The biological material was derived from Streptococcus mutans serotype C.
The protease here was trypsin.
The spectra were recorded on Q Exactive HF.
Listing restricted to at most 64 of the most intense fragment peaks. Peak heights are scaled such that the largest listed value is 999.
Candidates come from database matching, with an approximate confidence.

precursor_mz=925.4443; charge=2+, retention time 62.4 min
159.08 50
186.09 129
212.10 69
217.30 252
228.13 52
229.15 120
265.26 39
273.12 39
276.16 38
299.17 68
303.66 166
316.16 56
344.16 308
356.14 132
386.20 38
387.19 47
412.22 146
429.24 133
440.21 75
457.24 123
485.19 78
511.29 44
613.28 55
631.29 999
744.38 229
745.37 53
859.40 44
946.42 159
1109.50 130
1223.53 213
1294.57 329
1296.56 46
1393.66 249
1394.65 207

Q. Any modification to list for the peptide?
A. No modification to report.

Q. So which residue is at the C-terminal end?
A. Lysine (K)

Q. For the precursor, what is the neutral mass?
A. Evaluating 2 × (m/z − 1.00728) gives 1848.874 Da.

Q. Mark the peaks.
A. 276.16 [y2 +EK], 631.29 [y5 +PEE], 744.38 [y6 +L], 859.40 [y7 +D], 946.42 [y8 +S], 1109.50 [y9 +Y], 1223.53 [y10 +N], 1294.57 [y11 +A], 1393.66 [y12 +V], 159.08 [b2 +AS], 344.16 [b4 +AN], 457.24 [b5 +I], 387.19 [y3-H2O], 613.28 [y5-H2O], 212.10 [b3-H2O], 440.21 [b5-NH3], 316.16 [a4], 429.24 [a5], 186.09 [internal-AN], 228.13 [internal-NI], 273.12 [internal-SAN], 299.17 [internal-ANI], 356.14 [internal-PEE], 386.20 [internal-SANI], 485.19 [internal-PEEE]

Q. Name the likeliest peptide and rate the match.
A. ASANIVANYSDLPEEEK
Est. probability: 0.99
Other contenders: none close